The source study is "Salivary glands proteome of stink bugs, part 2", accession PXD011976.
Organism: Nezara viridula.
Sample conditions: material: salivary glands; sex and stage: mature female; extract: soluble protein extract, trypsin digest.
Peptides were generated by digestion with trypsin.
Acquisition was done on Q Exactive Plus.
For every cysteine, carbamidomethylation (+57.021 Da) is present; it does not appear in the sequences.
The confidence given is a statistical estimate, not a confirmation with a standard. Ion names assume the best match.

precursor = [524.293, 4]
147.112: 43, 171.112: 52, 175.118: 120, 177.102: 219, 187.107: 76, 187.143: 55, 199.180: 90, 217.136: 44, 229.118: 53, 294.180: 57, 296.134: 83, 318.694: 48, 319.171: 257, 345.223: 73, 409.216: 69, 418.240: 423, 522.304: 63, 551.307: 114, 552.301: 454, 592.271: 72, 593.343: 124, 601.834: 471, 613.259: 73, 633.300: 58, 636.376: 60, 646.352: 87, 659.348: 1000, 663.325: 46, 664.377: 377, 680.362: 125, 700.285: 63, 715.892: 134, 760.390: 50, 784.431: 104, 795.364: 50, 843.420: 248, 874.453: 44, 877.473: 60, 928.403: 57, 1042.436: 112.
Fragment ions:
- 175.118: y1 +R
- 345.223: y3 +GI
- 784.431: y7
- 552.301: y9²⁺ +YR
- 601.834: y10²⁺ +V
- 659.348: y11²⁺ +D
- 715.892: y12²⁺ +I
- 296.134: b3 +GTH
- 409.216: b4 +I
- 522.304: b5 +L
- 593.343: b6 +A
- 664.377: b7 +A
- 760.390: b14-NH3²⁺
- 171.112: GI internal
- 229.118: ID internal
Hits:
  GTHILAAIDVYRPENVGIR (confidence 99%)
Mods: none | Calculated mass: 2093.1382 Da | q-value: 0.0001 | Protein's organism: Nezara viridula | Order not shown by the fragments: G1-H3, Y11-R12, P13-V16, G17-I18